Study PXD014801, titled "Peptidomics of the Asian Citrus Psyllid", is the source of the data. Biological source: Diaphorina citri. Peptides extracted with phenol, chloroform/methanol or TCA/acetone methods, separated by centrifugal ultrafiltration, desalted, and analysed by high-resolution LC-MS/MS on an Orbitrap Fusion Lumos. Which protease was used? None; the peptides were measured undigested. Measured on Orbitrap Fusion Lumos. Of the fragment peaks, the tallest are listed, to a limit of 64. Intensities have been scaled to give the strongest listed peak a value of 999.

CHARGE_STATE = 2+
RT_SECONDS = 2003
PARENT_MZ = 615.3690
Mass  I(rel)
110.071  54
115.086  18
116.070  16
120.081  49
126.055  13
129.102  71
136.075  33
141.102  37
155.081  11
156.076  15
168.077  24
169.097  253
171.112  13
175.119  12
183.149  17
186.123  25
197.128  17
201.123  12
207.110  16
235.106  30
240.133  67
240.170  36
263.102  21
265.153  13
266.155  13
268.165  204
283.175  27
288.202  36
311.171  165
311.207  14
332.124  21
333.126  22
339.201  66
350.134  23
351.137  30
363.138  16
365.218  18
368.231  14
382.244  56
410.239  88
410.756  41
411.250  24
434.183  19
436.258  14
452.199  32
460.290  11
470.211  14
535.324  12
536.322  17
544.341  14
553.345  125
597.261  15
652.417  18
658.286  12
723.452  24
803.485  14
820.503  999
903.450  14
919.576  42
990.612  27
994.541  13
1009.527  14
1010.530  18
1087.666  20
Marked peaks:
115.09,a(2)
141.10,internal AP-CO
169.10,internal AP
171.11,internal AV
175.12,y(1)
197.13,internal VP
240.13,b(3)
268.17,internal PAV
283.18,a(4)
288.20,y(2)
311.17,b(4)
339.20,internal APAV
365.22,internal PAVP
368.23,y(3)-NH3
382.24,a(5)
410.24,b(5)
410.76,y(8)(2+)
436.26,internal PAVPA
460.29,y(9)(2+)
535.32,internal PAVPAV
536.32,y(5)-NH3
544.34,y(11)(2+)
553.35,y(5)
652.42,y(6)
723.45,y(7)
803.49,y(8)-NH3
820.50,y(8)
919.58,y(9)
990.61,y(10)
1087.67,y(11)
Possible identities: {"AAPAVPAVPAPIR": 0.99}
Calculated monoisotopic mass: 1228.7292 Da
Mass error: -4.7 ppm
Share of listed intensity explained: 76%
Bond coverage: 9 of 12
Stretches of unproven order: P9-P11